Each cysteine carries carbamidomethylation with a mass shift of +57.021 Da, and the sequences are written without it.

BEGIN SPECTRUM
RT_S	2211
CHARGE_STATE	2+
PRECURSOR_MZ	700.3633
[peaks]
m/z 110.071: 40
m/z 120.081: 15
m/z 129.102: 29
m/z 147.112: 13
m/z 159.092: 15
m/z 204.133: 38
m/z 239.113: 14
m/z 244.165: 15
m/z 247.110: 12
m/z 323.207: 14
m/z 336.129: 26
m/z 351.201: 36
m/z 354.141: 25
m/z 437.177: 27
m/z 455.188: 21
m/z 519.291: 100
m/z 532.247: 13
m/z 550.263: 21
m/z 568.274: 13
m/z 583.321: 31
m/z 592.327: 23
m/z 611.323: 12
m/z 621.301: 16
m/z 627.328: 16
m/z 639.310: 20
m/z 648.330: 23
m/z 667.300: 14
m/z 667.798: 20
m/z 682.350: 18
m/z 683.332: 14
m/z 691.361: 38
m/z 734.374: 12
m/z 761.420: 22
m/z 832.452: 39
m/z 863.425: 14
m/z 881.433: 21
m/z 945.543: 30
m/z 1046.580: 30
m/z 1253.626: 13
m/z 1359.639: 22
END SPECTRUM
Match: ESHTLALEPAFGK (prob. 0.99)
Calculated monoisotopic mass: 1398.7143 Da; Mass error: -1.6 ppm; Explained intensity: 82%; Neutral mass: 1398.712 Da
What each peak is: 110.071 is immonium H, 120.081 is immonium F, 129.102 is y1-18, 147.112 is y1, 204.133 is y2, 239.113 is internal-HT, 336.129 is b3-18, 351.201 is y3, 354.141 is b3, 437.177 is b4-18, 455.188 is b4, 519.291 is y5, 550.263 is b5-18, 568.274 is b5, 583.321 is y11-18^2+, 592.327 is y11^2+, 621.301 is b6-18, 627.328 is y12-17^2+, 639.310 is b6, 648.330 is y6, 691.361 is prec-18^2+, 734.374 is b7-18, 761.420 is y7, 832.452 is y8, 863.425 is b8-18, 881.433 is b8, 945.543 is y9, 1046.580 is y10, 1253.626 is b12

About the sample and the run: The material is from Homo sapiens. Fragmentation technique: HCD.